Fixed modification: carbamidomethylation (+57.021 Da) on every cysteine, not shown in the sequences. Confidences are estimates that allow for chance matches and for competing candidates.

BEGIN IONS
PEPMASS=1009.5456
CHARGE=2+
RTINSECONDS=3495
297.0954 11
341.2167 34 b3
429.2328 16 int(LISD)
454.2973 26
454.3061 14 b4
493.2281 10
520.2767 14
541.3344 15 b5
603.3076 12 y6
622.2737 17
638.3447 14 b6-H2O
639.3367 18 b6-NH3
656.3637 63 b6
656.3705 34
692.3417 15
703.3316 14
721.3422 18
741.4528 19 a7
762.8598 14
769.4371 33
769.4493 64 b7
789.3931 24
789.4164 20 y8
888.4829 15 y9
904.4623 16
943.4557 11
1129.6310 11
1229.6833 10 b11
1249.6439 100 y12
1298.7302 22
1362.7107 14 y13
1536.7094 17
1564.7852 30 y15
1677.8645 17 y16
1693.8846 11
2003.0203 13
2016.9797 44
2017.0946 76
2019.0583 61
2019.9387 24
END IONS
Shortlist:
- NILISDIPTYVSVLNDGGK, fairly confident
Modifications: none; Elemental formula: C90H148N22O30; Calculated monoisotopic mass: 2017.0732 Da; Cleavages seen: 8 of 18; Protein's organism: Chryseobacterium nematophagum

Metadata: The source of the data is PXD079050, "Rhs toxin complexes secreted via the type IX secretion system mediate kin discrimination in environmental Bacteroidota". The sample was taken from Chryseobacterium nematophagum. Sample details: material: culture supernatant (secreted proteins); time: overnight culture; extract: TCA precipitation. The proteins had been digested by trypsin. Tandem mass spectra were obtained on timsTOF HT.